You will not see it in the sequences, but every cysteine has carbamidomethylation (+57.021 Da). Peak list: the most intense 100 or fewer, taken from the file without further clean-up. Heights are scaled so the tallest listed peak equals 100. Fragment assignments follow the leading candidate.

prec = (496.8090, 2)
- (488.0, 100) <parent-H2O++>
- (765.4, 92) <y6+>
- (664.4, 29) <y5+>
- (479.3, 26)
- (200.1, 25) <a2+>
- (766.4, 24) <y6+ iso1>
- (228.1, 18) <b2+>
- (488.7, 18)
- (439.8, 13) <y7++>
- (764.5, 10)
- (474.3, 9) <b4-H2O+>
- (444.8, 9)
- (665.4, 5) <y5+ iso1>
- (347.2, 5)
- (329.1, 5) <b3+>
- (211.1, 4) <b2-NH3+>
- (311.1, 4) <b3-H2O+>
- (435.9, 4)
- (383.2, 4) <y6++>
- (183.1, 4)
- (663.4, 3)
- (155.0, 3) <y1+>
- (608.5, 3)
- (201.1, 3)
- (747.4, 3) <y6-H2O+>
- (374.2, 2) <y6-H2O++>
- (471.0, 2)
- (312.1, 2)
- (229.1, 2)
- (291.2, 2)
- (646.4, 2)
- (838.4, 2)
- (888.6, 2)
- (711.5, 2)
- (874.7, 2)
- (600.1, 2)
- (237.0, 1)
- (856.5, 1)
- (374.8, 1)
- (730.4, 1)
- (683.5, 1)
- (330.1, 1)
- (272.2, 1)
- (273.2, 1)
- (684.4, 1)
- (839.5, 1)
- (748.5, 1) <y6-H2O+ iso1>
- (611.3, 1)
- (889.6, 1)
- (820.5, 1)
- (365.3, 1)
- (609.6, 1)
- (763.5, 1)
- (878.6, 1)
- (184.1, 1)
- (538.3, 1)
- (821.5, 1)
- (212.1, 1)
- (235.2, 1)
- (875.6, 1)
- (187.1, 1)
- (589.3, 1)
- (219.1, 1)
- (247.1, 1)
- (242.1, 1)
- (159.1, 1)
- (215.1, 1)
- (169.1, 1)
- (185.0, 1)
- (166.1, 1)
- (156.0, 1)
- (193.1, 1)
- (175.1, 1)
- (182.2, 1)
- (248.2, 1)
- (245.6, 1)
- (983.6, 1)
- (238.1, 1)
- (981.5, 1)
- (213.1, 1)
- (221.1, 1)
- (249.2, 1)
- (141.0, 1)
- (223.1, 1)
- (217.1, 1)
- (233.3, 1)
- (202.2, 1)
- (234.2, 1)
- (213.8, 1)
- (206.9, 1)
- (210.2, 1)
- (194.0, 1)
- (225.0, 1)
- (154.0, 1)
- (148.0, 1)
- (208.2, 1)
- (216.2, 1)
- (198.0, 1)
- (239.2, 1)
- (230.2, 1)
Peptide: NLTYPLK(+8.01)K(+8.01)
Probability correct: 0.99
Other candidates: -
Molecular formula: C34[13C]12H77N7[15N]4O12
Calculated monoisotopic mass: 991.6037 Da
Mass error: -0.3 ppm
Bond coverage: 4 of 7
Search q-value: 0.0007
Protein match: Interferon-induced GTP-binding protein Mx2 (MX2, P20592)
Location: 313-320
Organism: Homo sapiens

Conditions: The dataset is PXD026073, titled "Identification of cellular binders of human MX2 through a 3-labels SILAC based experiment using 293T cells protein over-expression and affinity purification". The biological material was derived from Homo sapiens. Sample details: strain: 293T; material: cell lysate; extract: streptavidin affinity purification. The digesting enzyme was trypsin. The mass spectrometer was LTQ Orbitrap Velos. The fragment scans are low resolution (about ±0.5 m/z).